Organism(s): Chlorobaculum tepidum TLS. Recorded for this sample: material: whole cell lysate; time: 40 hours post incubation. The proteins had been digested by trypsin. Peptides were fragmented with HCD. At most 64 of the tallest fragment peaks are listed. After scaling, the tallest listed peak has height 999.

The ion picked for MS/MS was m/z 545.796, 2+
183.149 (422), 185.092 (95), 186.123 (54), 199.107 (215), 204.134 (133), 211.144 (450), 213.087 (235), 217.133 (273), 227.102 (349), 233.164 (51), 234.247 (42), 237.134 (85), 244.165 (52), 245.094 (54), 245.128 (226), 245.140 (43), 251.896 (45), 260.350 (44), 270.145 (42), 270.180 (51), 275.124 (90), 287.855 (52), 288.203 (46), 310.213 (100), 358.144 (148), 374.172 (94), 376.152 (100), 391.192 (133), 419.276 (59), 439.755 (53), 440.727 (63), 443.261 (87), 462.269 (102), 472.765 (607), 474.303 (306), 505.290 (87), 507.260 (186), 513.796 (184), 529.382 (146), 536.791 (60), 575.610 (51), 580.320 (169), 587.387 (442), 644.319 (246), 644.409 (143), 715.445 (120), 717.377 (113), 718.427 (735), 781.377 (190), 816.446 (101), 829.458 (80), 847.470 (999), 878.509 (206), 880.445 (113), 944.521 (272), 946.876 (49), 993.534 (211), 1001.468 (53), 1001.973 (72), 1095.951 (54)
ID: PLVHHGM(ox)VGK
Probability correct: 0.99
Modifications: oxidation on M7
Share of listed intensity explained: 30%
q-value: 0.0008
Neutral mass: 1089.577 Da
Specificity: one end was not made by the enzyme
Order not fixed by the main ion series: G6-V8, G9-K10
Peak identities: y2 (204.134) | y5 (507.260) | y6 (644.319) | y7 (781.377) | y7++ (391.192) | y8 (880.445) | y8++ (440.727) | y9 (993.534) | b2 (211.144) | b3 (310.213) | y2-H2O (186.123) | y5-CH4SO (443.261) | y6-CH4SO (580.320) | y7-CH4SO (717.377) | y8-CH4SO (816.446) | a2 (183.149) | precursor-CH4SO++ (513.796) | precursor-H2O++ (536.791)